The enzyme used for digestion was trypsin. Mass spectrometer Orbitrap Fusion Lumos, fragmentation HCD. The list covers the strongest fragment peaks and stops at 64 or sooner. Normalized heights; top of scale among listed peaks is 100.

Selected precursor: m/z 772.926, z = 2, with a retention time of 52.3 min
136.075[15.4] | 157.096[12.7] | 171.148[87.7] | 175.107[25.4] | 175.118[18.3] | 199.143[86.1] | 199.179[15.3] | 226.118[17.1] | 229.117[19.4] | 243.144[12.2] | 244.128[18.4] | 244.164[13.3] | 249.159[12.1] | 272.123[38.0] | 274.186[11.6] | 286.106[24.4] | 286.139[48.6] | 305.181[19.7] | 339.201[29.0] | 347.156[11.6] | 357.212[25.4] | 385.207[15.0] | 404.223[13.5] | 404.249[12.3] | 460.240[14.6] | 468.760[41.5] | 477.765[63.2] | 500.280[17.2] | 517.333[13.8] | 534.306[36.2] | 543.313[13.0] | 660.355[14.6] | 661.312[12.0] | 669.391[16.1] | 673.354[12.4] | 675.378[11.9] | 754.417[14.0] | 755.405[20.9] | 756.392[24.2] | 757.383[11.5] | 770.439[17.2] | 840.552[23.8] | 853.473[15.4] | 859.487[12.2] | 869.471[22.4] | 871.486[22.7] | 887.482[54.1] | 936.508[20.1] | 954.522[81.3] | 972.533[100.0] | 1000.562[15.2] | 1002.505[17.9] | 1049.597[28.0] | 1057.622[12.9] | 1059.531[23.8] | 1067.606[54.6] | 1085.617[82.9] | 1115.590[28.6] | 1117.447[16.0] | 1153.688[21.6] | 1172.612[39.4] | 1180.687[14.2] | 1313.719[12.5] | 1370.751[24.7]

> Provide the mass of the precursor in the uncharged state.
Taking the proton mass 1.00728 off the m/z and then multiplying by 2 gives 1543.837 Da.

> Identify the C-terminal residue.
Glycine (G).

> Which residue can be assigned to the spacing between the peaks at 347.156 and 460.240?
The gap is 113.084, which matches leucine or isoleucine (L/I), residue mass 113.084.

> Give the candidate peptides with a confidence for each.
VVINKDTTTIIDGVG
Estimated confidence: 0.99
Other possibilities: none in contention

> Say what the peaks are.
  175.107 y2 +VG
  347.156 y4 +DG
  460.240 y5 +I
  199.143 b2 +VV
  669.391 b6
  770.439 b7 +T
  871.486 b8 +T
  972.533 b9 +T
  1085.617 b10 +I
  543.313 b10 2+
  1313.719 b12 +ID
  1370.751 b13 +G
  157.096 y2-H2O
  853.473 b8-H2O
  954.522 b9-H2O
  477.765 b9-H2O 2+
  1067.606 b10-H2O
  534.306 b10-H2O 2+
  1180.687 b11-H2O
  171.148 a2
  1057.622 a10
  229.117 ID internal
  243.144 NK internal
  244.128 KD internal
  272.123 DGV internal
  286.139 IDG internal
  385.207 IDGV internal

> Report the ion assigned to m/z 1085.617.
The ion observed at m/z 1085.617 is b10. It represents the first 10 residues (VVINKDTTTI), charge 1+.

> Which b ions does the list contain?
b2, b6, b7, b8, b9, b10, b12 and b13.

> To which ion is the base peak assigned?
The m/z 972.533 peak is b9, meaning the first 9 residues (VVINKDTTT), charge 1+.